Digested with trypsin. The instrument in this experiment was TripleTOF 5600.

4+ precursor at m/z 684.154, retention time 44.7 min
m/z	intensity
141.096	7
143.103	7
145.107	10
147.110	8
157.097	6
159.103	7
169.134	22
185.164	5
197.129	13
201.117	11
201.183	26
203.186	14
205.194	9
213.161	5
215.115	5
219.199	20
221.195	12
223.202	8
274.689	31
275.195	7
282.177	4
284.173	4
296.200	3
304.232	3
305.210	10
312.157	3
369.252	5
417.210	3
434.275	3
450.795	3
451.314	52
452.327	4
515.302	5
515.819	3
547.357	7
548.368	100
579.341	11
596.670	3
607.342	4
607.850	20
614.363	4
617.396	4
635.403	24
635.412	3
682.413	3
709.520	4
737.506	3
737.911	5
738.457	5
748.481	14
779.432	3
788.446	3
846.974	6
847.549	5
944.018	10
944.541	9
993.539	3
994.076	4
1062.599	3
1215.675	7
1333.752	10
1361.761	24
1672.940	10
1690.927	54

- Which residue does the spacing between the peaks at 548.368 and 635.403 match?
  Gap: 87.035 | Match: serine (S) | Residue mass: 87.032

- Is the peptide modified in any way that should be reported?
  Yes. To report: an iTRAQ 8-plex tag on the N-terminus, an iTRAQ 8-plex tag on K1 and an iTRAQ 8-plex tag on K16.

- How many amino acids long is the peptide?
  The peptide has 16 residues.

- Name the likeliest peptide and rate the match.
  (+304.21)-K(+304.21)YEQGFITDPVVLSPK(+304.21) (secure)

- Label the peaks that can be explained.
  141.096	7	none
143.103	7	none
145.107	10	none
147.110	8	none
157.097	6	none
159.103	7	none
169.134	22	internal-PV-CO
185.164	5	none
197.129	13	internal-PV
201.117	11	none
201.183	26	none
203.186	14	none
205.194	9	none
213.161	5	none
215.115	5	none
219.199	20	none
221.195	12	none
223.202	8	none
274.689	31	y2 2+
275.195	7	none
282.177	4	none
284.173	4	none
296.200	3	none
304.232	3	none
305.210	10	intact tag
312.157	3	none
369.252	5	b1 2+
417.210	3	none
434.275	3	none
450.795	3	b2 2+
451.314	52	y1
452.327	4	none
515.302	5	b3 2+
515.819	3	none
547.357	7	none
548.368	100	y2
579.341	11	b4 2+
596.670	3	none
607.342	4	none
607.850	20	b5 2+
614.363	4	none
617.396	4	y3-H2O
635.403	24	y3
635.412	3	none
682.413	3	none
709.520	4	a1
737.506	3	b1
737.911	5	b7 2+
738.457	5	none
748.481	14	y4
779.432	3	b8-H2O 2+
788.446	3	b8 2+
846.974	6	none
847.549	5	y5
944.018	10	b11 2+
944.541	9	none
993.539	3	b12 2+
994.076	4	none
1062.599	3	none
1215.675	7	none
1333.752	10	none
1361.761	24	b6
1672.940	10	b9-H2O
1690.927	54	b9

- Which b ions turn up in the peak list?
  b1, b2, b3, b4, b5, b6, b7, b8, b9, b11 and b12.

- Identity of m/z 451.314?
  m/z 451.314: y1, the last residue (K), charge 1+.

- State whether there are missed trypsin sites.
  The chain stayed uncut after K1, which makes 1.

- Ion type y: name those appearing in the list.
  y1, y2, y3, y4 and y5.